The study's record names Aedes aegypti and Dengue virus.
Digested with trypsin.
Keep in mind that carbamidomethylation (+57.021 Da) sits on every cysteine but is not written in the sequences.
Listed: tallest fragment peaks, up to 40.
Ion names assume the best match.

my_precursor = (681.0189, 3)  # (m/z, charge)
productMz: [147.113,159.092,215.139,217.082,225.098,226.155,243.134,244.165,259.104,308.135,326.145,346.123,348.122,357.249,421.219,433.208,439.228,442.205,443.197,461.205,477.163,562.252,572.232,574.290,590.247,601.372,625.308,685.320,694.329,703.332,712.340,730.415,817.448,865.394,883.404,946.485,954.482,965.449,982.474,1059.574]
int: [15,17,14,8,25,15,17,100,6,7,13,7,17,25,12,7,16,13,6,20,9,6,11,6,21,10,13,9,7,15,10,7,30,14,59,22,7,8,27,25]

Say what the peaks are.
- 147.113: y1+
- 159.092: immonium W
- 215.139: int(TL)
- 217.082: int(ES)
- 225.098: b2+
- 226.155: y2-H2O+
- 243.134: int(LE)
- 244.165: y2+
- 259.104: int(SNG)
- 308.135: b3-H2O+
- 326.145: b3+
- 346.123: int(ESE)
- 348.122: int(SEM)
- 357.249: y3+
- 421.219: b4-H2O+
- 439.228: b4+
- 442.205: b8++
- 461.205: int(SEMI)
- 477.163: int(ESEM)
- 601.372: y5+
- 625.308: b5+
- 694.329: b6-H2O+
- 712.340: b6+
- 730.415: y6+
- 817.448: y7+
- 865.394: b8-H2O+
- 883.404: b8+
- 946.485: y8+
- 954.482: a9+
- 965.449: b9-NH3+
- 982.474: b9+
- 1059.574: y9+

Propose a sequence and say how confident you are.
SHTLWSNGVLESEMIIPK
How sure: 99%